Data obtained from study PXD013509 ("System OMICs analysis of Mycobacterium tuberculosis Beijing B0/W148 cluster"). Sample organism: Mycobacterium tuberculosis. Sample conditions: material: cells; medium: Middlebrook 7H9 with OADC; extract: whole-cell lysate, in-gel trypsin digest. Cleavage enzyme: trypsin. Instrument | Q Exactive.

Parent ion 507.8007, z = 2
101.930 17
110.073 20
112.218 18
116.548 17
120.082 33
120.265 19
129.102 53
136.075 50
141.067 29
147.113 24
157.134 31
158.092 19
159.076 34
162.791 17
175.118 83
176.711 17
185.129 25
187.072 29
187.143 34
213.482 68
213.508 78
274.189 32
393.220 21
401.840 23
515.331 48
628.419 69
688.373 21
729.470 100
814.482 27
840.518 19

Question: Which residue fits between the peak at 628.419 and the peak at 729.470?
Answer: Between the peaks lies a gap of 101.051, matching threonine (T), for which the residue mass is 101.048.

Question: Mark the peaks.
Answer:
* 158.092 = y1-NH3
* 159.076 = a2
* 175.118 = y1
* 187.072 = b2
* 274.189 = y2
* 515.331 = y4
* 628.419 = y5
* 729.470 = y6

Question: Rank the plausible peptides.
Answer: ADVTLQLVR
Confidence: secure, 99%

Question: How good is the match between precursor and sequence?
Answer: Taking 507.8007 as the calculated m/z, the error equals -0.1 ppm.

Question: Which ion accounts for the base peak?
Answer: Identity of m/z 729.470: y6 - the last 6 residues (TLQLVR), charge 1+.

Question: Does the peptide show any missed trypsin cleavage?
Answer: The peptide contains none.